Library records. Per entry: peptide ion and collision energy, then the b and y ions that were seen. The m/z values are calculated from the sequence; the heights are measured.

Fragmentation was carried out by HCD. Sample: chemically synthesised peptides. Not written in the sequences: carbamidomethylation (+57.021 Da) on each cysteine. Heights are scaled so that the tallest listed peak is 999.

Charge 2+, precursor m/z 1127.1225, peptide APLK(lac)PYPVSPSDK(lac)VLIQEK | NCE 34
147.1128	128	y1
169.0972	407	b2
276.1554	82	y2
282.1812	351	b3
404.2140	224	y3
482.2973	999	b4
517.2980	216	y4
579.3501	111	b5
614.8428	84	y10^2
630.3821	291	y5
658.3588	79	y11^2
729.4505	83	y6
742.4134	176	b6
756.4194	178	y13^2
929.5666	202	y7
938.5346	115	b8
986.5355	112	y16^2
1025.5667	78	b9
1228.6783	493	y10
1315.7103	348	y11
1511.8315	609	y13
1771.9476	559	y15

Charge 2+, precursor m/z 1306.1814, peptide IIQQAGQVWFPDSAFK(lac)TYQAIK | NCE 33
147.1128	141	y1
227.1754	109	b2
355.2340	173	b3
459.2926	133	y4
483.2926	135	b4
554.3297	194	b5
622.3559	165	y5
723.4036	287	y6
739.4097	127	b7
838.4781	258	b8
923.5197	158	y7
1070.5880	232	y8
1228.6572	131	y10
1440.7369	999	y12
1587.8053	395	y13
1773.8846	256	y14

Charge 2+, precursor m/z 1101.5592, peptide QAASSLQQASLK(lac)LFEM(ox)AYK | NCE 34
136.0737	923	imm Y
147.1128	611	y1
200.1030	999	b2
271.1401	708	b3
310.1761	299	y2
381.2133	308	y3
528.2487	572	y4
558.2882	342	b6
657.2913	655	y5
686.3468	333	b7
804.3597	751	y6
814.4053	291	b8
917.4437	397	y7
1117.5598	708	y8
1230.6439	370	y9
1317.6759	592	y10
1388.7130	766	y11
1516.7716	394	y12